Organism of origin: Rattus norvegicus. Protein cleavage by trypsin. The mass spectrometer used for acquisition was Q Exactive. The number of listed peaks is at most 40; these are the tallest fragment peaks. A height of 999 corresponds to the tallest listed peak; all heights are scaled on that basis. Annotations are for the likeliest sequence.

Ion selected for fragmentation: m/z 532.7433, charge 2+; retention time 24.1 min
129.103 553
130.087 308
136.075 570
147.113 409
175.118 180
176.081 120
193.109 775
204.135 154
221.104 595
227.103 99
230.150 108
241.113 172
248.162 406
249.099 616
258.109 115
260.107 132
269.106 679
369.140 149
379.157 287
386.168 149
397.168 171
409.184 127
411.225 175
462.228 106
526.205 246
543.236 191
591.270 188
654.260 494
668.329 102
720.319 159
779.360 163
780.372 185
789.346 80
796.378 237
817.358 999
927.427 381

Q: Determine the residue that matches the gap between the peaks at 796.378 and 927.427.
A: The observed gap, 131.049, agrees with the residue mass of methionine (M), 131.040.

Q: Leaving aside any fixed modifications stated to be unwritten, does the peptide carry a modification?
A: No, nothing to report.

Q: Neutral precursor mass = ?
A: The value is 1063.472 Da, the product of (m/z − 1.00728) and 2.

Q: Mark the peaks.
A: b2 (269.106), immonium Y (136.075), y1-H2O (129.103), b5 (654.260), y1 (147.113), y2 (248.162), y7 (927.427), y1-NH3 (130.087), b3-H2O (379.157), b4 (526.205), y6 (796.378), y3 (411.225), a2 (241.113), b3 (397.168), y6-NH3 (779.360), int(QEQ) (386.168), int(MQ) (260.107), int(QE) (258.109), y2-H2O (230.150), y5 (668.329)

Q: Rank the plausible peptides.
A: HMQEQYTK (99%)

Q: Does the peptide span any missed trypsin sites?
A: No.

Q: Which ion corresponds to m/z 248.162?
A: The signal at m/z 248.162 corresponds to y2, namely the last 2 residues (TK), charge 1+.

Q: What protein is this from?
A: Interferon activated gene 204 (Mnda, Q5U2R8), residues 38 to 45 (not unique: other genes encoding it, 1).